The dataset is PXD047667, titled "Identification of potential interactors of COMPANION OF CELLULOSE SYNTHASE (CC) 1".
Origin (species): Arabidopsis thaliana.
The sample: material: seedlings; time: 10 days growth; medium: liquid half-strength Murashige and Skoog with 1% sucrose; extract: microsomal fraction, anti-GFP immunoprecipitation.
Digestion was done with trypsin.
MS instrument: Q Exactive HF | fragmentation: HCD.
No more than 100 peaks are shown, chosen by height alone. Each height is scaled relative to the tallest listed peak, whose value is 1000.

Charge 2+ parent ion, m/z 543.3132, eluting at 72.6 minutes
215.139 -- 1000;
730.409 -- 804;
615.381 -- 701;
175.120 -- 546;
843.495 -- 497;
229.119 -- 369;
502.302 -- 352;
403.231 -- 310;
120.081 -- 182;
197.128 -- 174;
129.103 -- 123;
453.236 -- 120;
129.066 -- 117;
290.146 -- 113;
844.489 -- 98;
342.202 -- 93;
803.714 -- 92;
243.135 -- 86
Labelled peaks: y1 +R (175.120), y3 +DL (403.231), y4 +V (502.302), y5 +L (615.381), y7 +VE (843.495), b2 +EL (243.135), b3 +V (342.202), b4-H2O (453.236), a2 (215.139), int(VE) (229.119)
Peptide call: ELVELVDLR - 0.98
Modifications: none | Formula: C48H84N12O16 | Theoretical neutral mass: 1084.6128 Da | Cleavages seen: 6 of 8 | Order not fixed by the main ion series: E1-L2, D7-L8